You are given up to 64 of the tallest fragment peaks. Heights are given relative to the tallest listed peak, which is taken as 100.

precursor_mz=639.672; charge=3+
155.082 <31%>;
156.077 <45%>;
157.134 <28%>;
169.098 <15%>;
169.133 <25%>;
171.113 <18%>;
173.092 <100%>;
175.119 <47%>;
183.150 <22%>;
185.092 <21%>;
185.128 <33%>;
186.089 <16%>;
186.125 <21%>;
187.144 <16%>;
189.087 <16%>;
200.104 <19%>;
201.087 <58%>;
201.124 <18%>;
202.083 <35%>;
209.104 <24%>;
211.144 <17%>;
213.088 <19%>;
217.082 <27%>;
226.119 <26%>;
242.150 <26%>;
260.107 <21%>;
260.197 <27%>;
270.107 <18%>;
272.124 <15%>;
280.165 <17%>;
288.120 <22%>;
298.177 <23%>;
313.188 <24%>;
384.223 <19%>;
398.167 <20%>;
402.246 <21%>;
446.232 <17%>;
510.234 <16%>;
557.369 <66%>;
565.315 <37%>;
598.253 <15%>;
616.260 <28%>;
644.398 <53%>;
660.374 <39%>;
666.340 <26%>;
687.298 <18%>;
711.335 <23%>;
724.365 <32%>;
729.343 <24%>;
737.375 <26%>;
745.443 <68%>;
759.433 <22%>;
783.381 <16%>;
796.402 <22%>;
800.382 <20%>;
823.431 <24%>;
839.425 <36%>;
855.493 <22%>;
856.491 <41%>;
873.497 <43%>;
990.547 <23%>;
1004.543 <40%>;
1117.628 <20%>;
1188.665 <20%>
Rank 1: AESEAGAIALMQTSPSLIK
Estimated confidence: 99%
Close rivals: none close
Molecular formula: C82H141N21O29S; Bond coverage: 12 of 18; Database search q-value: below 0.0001; Protein match: Arsenate reductase or related protein (Glutaredoxin family) (arsC3, Q1LNH2); Location: 74-92
Fragment matches:
| m/z | ion |
|---|---|
| 157.13 | int(AI-CO) |
| 173.09 | a2 |
| 185.09 | int(SP) |
| 185.13 | int(AI) |
| 187.14 | y3++ |
| 189.09 | int(TS) |
| 200.10 | int(AGA) |
| 201.09 | b2 |
| 201.12 | int(SL) |
| 217.08 | int(ES) |
| 242.15 | int(GAI) |
| 260.11 | int(MQ) |
| 260.20 | y2 |
| 270.11 | b3-H2O |
| 272.12 | int(SPS) |
| 280.17 | int(PSL-H2O) |
| 288.12 | b3 |
| 298.18 | int(PSL) |
| 313.19 | int(AGAI) |
| 557.37 | y5 |
| 598.25 | b7-H2O |
| 616.26 | b7 |
| 644.40 | y6 |
| 711.34 | b8-H2O |
| 729.34 | b8 |
| 745.44 | y7 |
| 800.38 | b9 |
| 855.49 | y8-H2O |
| 856.49 | y8-NH3 |
| 873.50 | y8 |
| 1004.54 | y9 |
| 1117.63 | y10 |
| 1188.67 | y11 |

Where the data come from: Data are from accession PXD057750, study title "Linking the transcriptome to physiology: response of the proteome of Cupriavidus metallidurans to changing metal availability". Biological source: Cupriavidus metallidurans CH34. Conditions of this sample: medium: Tris-buffered mineral salt medium with sodium gluconate. Digest: trypsin. Mass spectrometer: Orbitrap Exploris 480. Fragmentation method: HCD.